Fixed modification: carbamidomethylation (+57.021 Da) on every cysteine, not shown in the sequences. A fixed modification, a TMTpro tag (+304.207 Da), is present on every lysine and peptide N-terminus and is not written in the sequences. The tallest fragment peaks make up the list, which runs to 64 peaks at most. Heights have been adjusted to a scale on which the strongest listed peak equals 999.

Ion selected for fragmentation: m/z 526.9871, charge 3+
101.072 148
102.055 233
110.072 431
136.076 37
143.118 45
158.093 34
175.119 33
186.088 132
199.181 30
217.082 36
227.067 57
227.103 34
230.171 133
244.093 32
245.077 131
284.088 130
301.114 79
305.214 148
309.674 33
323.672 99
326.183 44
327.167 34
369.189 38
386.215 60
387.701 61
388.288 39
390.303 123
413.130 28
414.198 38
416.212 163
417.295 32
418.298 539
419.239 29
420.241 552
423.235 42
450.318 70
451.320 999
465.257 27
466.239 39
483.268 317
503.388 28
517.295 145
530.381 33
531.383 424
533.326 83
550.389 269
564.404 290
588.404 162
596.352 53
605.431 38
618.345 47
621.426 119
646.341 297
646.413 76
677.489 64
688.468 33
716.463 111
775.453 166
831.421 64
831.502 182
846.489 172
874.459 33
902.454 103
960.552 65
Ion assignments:
- 101.072: imm(Q)
- 102.055: imm(E)
- 305.214: whole tag
- 420.241: b1
- 451.320: y1
- 517.295: b2
- 564.404: y2
- 618.345: a3
- 646.341: b3
- 677.489: y3
- 831.421: b5
- 874.459: a6
- 902.454: b6
Peptide candidates:
1) DPEQGALLK (prob. 0.90)
Modified residues: only the fixed ones | Molecular formula: C58[13C]14H121N13[15N]4O21 | Calculated mass: 1577.9274 Da | Mass error: +7.6 ppm | Intensity explained: 37% | Measured neutral mass: 1577.939 Da | Residues whose order the peaks leave open: Q4-G5
Likely also present: DLLEAHIPPGGR/3 at m/z 526.97, with y1 175.119, y4 386.215, y5 483.268, b2 533.326, y6 596.352, b3 646.413, b4 775.453, b5 846.489

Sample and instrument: The sample is from Arabidopsis thaliana. The sample: material: seedlings; medium: MS solid medium. Proteins were subjected to digestion with trypsin. MS/MS on Q Exactive HF, fragmentation by HCD.